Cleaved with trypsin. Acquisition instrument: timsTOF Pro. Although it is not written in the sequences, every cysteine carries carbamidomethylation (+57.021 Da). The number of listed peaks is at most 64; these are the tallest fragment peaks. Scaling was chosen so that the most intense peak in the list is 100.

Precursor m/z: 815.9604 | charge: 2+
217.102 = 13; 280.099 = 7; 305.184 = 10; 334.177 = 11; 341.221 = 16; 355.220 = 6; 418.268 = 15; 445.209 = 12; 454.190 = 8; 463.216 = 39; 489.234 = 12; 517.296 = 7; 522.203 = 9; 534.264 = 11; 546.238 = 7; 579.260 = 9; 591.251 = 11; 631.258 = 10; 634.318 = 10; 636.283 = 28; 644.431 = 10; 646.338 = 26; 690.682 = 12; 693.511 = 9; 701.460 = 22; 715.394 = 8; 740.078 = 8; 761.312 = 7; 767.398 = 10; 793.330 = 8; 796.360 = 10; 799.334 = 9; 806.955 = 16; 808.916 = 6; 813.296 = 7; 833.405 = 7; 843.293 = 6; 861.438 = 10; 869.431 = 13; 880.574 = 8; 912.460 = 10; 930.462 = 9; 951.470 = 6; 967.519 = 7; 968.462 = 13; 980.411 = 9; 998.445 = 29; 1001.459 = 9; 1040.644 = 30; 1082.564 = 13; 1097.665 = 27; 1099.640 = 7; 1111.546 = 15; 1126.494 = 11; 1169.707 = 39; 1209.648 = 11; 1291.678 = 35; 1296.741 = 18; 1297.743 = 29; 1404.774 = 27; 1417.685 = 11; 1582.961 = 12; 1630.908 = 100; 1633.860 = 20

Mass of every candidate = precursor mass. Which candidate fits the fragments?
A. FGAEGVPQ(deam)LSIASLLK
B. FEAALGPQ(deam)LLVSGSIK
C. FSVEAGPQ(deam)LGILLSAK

Answer: C

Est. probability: 95%
Peak assignments: 217.102 is b2-18, 305.184 is y3, 334.177 is b3, 418.268 is y4, 445.209 is b4-18, 463.216 is b4, 534.264 is b5, 644.431 is y6, 701.460 is y7, 806.955 is precursor-18^2, 912.460 is b9-18, 930.462 is b9, 1040.644 is y10, 1082.564 is b11-18, 1097.665 is y11, 1297.743 is y13, 1630.908 is precursor